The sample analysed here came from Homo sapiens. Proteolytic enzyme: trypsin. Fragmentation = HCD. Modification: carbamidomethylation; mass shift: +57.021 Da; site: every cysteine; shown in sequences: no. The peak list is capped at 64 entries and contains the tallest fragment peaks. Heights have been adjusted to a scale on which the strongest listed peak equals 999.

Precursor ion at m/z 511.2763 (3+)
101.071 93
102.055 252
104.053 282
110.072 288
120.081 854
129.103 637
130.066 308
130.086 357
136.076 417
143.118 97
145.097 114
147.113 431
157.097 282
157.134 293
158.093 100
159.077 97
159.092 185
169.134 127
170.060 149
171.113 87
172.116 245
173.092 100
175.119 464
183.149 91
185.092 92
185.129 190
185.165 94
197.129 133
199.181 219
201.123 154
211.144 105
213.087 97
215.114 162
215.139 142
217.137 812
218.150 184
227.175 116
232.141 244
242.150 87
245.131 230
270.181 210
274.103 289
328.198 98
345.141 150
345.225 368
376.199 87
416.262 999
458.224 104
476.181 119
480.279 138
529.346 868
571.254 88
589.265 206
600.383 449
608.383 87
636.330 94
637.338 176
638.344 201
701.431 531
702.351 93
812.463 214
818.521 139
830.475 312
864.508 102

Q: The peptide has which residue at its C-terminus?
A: The residue is arginine (R).

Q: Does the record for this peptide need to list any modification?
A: No, none to report.

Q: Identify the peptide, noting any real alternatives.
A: MITGDALETALAIGR - 0.99

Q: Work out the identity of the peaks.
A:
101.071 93 n/a
102.055 252 imm(E)
104.053 282 imm(M)
110.072 288 n/a
120.081 854 n/a
129.103 637 n/a
130.066 308 n/a
130.086 357 n/a
136.076 417 n/a
143.118 97 int(IG-CO)
145.097 114 int(TA-CO)
147.113 431 n/a
157.097 282 n/a
157.134 293 int(AL-CO)
158.093 100 y1-NH3
159.077 97 int(TG)
159.092 185 n/a
169.134 127 n/a
170.060 149 n/a
171.113 87 int(IG)
172.116 245 n/a
173.092 100 int(TA)
175.119 464 y1
183.149 91 n/a
185.092 92 n/a
185.129 190 int(AL)
185.165 94 n/a
197.129 133 int(IT-H2O)
199.181 219 n/a
201.123 154 n/a
211.144 105 n/a
213.087 97 n/a
215.114 162 y2-NH3
215.139 142 int(IT)
217.137 812 a2
218.150 184 n/a
227.175 116 n/a
232.141 244 y2
242.150 87 int(AIG)
245.131 230 b2
270.181 210 n/a
274.103 289 int(TGD)
328.198 98 y3-NH3
345.141 150 int(TGDA)
345.225 368 y3
376.199 87 n/a
416.262 999 y4
458.224 104 n/a
476.181 119 n/a
480.279 138 n/a
529.346 868 y5
571.254 88 b6-H2O
589.265 206 b6
600.383 449 y6
608.383 87 n/a
636.330 94 n/a
637.338 176 n/a
638.344 201 n/a
701.431 531 y7
702.351 93 b7
812.463 214 y8-H2O
818.521 139 n/a
830.475 312 y8
864.508 102 n/a

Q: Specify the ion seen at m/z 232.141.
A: It is y2 at m/z 232.141: the last 2 residues (GR), charge 1+.

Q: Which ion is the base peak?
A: m/z: 416.262 | Ion: y4 | Description: the last 4 residues (AIGR), charge 1+

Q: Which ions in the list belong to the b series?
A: b2, b6 and b7.